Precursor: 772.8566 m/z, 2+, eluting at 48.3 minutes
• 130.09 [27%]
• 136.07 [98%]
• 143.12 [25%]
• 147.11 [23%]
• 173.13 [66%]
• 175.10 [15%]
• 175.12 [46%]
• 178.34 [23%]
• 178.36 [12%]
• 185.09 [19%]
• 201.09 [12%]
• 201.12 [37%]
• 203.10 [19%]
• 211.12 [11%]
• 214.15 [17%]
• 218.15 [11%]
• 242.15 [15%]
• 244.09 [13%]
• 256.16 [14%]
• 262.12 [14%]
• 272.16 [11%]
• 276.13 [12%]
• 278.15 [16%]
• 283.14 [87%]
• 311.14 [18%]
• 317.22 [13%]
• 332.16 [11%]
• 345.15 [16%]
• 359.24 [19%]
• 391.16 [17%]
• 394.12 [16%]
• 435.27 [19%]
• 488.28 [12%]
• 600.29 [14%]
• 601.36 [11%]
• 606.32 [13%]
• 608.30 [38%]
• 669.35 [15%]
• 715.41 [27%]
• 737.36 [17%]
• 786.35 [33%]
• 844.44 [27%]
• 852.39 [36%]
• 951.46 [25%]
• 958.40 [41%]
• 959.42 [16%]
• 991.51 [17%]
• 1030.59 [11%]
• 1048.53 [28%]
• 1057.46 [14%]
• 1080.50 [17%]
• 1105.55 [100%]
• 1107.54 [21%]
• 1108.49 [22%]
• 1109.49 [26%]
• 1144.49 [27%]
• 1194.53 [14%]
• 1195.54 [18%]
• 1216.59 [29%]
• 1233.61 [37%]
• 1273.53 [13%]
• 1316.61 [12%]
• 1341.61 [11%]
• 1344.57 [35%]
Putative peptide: TVAESVGDWYFDR
Reliability: 99%
Lower-ranked matches: none
PTMs: none | Formula: C70H97N17O23 | Precursor mass error: +2.8 ppm | Cleavages seen: 8 of 12 | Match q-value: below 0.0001
What each peak is:
136.07: imm(Y)
173.13: a2
175.12: y1
201.12: b2
272.16: b3
786.35: y5
958.40: y7
1057.46: y8
1080.50: a10
1108.49: b10
1109.49: b10 13C
1144.49: y9
1273.53: y10
1344.57: y11

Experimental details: This one is from Arabidopsis thaliana. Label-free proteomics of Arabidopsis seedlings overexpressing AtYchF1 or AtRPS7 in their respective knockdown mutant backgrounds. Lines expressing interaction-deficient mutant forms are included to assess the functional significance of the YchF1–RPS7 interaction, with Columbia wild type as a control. Digestion of the proteins employed trypsin. The instrument was Orbitrap Fusion Lumos, and the fragmentation method was HCD.